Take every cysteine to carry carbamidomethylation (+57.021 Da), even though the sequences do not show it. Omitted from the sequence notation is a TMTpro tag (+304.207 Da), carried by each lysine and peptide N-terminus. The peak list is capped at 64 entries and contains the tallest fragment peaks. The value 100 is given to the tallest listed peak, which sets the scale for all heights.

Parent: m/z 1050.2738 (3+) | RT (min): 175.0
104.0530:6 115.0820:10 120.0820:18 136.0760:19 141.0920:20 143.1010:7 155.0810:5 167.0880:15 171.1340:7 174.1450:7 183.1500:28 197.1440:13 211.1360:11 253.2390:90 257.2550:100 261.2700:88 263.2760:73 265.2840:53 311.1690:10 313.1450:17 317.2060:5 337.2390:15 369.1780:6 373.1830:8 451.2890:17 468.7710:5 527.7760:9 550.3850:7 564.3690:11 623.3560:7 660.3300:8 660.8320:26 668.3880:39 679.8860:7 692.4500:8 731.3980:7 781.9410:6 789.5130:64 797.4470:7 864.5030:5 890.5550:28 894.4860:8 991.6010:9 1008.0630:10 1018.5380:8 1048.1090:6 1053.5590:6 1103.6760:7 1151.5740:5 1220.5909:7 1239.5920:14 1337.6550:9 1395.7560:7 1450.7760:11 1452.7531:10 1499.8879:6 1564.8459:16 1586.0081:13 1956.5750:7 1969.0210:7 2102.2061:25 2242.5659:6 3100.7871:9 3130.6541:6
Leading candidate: YSLPECPSVILPIQIMLTPLQK
Assignment confidence: 0.90
Runners-up: nothing close
Elemental formula: C133[13C]14H244N28[15N]4O38S2
Calculated mass: 3147.7937 Da
Error: +1.9 ppm
Precursor neutral mass: 3147.800 Da
Order not fixed by the main ion series: Y1-L3, P4-E5, C6-P7, S8-V9, L11-L17, L20-K22
Peak assignments: 104.05 imm(M), 136.08 imm(Y), 668.39 b3, 692.45 y3, 789.51 y4, 890.56 y5, 894.49 b5, 1151.57 b7, 1220.59 b8-H2O, 1337.66 b9, 1450.78 b10

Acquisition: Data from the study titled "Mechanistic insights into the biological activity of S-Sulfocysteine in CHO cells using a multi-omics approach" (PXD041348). Sample origin: Cricetulus griseus. Conditions of this sample: run type: fraction series; strain: CHO-K1 GS; material: cells; extract: tryptic peptides, high pH reversed-phase fraction; fraction: fraction 4. enzyme=trypsin. The spectra were recorded on timsTOF Pro.